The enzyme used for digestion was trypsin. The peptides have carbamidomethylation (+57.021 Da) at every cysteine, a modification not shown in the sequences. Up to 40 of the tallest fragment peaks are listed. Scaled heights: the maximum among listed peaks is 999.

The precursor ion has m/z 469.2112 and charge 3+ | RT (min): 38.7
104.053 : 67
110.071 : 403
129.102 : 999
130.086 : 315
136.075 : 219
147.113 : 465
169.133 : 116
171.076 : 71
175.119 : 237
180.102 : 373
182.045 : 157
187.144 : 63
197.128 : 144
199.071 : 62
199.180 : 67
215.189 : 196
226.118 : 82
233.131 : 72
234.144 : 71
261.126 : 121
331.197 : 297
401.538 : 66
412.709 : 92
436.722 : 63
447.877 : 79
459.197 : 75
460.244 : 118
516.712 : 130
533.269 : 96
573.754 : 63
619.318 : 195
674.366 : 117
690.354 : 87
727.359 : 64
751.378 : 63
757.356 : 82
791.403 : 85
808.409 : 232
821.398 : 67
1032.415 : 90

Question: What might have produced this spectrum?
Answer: LM[Oxidation]IDCSHANSNK (almost certain, 99%)

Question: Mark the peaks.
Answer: 104.053 -> imm. M, 110.071 -> imm. H, 129.102 -> y(1)-H2O, 130.086 -> y(1)-NH3, 147.113 -> y(1), 197.128 -> b(2)-CH4SO, 233.131 -> a(2), 261.126 -> b(2), 447.877 -> prec-CH4SO+++, 459.197 -> y(8)++, 516.712 -> y(9)++, 533.269 -> y(5), 757.356 -> y(7), 1032.415 -> y(9)

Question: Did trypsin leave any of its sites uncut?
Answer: No missed cleavages.